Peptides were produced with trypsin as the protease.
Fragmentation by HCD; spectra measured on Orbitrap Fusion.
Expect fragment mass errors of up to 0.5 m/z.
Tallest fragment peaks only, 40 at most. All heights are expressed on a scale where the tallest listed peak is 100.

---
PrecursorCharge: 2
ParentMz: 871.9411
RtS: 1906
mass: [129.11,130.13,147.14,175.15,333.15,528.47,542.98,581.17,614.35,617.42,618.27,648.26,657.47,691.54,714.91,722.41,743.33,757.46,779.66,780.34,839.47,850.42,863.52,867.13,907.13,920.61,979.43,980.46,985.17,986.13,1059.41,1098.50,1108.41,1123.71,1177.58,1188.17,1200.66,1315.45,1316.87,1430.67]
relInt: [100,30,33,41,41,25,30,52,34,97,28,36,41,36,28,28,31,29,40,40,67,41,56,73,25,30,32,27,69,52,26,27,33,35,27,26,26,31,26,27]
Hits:
#1 LAKDDAEKYQTFWK, probability 0.99
Modifications: none | Precursor error: +0.1 ppm | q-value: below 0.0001
What each peak is: 129.11 y1-H2O | 581.17 y4 | 333.15 y2 | 780.34 y12(2+) | 614.35 b6 | 147.14 y1 | 743.33 b7 | 1315.45 y10 | 1430.67 y11 | 1200.66 y9